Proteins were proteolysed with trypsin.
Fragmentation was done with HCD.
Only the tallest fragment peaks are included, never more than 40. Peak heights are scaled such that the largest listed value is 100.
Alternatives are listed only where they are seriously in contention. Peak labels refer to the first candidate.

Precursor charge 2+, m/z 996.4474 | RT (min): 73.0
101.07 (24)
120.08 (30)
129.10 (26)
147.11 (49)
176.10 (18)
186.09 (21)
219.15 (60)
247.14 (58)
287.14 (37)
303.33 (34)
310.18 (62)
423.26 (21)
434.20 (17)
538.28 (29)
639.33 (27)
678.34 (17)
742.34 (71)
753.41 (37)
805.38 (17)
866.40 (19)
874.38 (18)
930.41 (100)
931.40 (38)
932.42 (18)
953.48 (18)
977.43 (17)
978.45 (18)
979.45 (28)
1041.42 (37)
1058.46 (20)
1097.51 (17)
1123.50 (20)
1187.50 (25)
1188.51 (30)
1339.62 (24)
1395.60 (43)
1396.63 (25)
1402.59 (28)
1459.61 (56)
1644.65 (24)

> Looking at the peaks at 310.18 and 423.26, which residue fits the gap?
The gap amounts to 113.08; the matching residue is leucine or isoleucine (L/I) at residue mass 113.08.

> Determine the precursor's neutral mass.
(m/z − 1.00728) × 2 = 1990.880 Da.

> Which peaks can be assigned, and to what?
147.11,y1 +K
310.18,y2 +Y
423.26,y3 +L
538.28,y4 +D
742.34,y6 +GM(+15.99)
930.41,y8 +GM
1058.46,y9 +Q
1187.50,y10 +E
1402.59,y12 +SQ
1459.61,y13 +G
247.14,b2 +VF
805.38,b8
129.10,y1-18
678.34,y6-64
1041.42,y9-17
1123.50,y10-64
219.15,a2
186.09,internal GQ
287.14,internal TGQ
434.20,internal FTGQ
101.07,Q immonium
120.08,F immonium
1188.51,y10 13C

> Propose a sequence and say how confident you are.
VFTGQGSQEQGMGM(+15.99)DLYK
Reliability: 0.98
Competing matches: none found

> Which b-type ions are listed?
b2 and b8.

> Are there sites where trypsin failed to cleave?
None present.

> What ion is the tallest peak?
You are looking at y8 at m/z 930.41, which corresponds to the last 8 residues (GMGMDLYK), charge 1+.